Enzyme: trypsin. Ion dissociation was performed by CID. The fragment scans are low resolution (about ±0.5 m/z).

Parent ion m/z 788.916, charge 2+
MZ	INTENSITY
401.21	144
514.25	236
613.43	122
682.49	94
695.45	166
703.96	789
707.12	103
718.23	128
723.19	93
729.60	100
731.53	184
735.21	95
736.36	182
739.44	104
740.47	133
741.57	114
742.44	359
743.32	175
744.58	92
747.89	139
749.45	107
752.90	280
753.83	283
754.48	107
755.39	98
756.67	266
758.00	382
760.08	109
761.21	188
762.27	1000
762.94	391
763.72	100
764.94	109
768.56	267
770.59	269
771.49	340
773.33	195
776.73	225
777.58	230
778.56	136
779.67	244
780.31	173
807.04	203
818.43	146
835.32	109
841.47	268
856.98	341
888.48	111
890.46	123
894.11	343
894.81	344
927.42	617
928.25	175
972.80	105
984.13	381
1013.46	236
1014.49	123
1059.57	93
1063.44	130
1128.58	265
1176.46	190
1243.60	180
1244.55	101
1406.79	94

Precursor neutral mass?
Neutral mass = 2 × (m/z − 1.00728) = 1575.817 Da.

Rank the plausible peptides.
VAYDDGDVEVLLLR - 0.99

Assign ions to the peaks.
y3 401.21, y4 514.25, y5 613.43, y6 742.44, y7 841.47, y9 1013.46, y10 1128.58, y11 1243.60, y12 1406.79, y12²⁺ 703.96, y13²⁺ 739.44, b8 835.32, b10 1063.44, b11 1176.46, b7-H2O 718.23, y6 13C 743.32, y9 13C 1014.49, y11 13C 1244.55

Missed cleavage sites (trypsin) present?
The peptide contains none.

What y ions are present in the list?
y3, y4, y5, y6, y7, y9, y10, y11, y12 and y13.